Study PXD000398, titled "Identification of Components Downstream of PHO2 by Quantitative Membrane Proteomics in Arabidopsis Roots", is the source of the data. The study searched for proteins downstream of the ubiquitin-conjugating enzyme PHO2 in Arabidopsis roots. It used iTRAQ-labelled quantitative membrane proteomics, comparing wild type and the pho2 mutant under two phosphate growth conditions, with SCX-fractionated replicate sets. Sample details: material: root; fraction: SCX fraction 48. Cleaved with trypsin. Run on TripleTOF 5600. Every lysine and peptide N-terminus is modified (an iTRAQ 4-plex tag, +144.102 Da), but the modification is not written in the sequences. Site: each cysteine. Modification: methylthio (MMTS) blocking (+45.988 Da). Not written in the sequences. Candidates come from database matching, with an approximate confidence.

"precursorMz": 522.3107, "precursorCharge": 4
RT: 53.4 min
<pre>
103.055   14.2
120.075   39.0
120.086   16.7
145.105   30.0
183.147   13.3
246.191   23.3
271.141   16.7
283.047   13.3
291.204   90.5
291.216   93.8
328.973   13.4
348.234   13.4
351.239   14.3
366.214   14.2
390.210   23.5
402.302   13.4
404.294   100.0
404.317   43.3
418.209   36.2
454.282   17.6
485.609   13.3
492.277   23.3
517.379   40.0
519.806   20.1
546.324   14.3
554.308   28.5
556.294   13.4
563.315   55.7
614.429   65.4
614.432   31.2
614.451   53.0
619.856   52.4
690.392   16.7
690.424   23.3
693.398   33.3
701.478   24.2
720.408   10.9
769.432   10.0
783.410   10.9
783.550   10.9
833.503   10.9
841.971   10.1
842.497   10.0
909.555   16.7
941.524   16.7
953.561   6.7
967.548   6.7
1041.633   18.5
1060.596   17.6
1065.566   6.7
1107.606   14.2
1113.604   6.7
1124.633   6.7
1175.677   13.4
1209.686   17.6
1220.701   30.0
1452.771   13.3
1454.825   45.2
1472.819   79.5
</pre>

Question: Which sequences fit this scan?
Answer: GSEKPPGPSIFSPLIK
Chance of being right: 99%

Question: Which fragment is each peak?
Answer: 404.294 -> y2; 291.216 -> y1; 1472.819 -> b12; 563.315 -> b9 2+; 619.856 -> b10 2+; 517.379 -> y3; 418.209 -> b3; 693.398 -> b11 2+; 614.432 -> y4; 1220.701 -> b10-H2O; 554.308 -> b9-H2O 2+; 701.478 -> y5; 390.210 -> a3; 690.392 -> b4; 941.524 -> b7; 351.239 -> y5 2+; 1107.606 -> b9-H2O; 841.971 -> b14 2+; 769.432 -> b5-H2O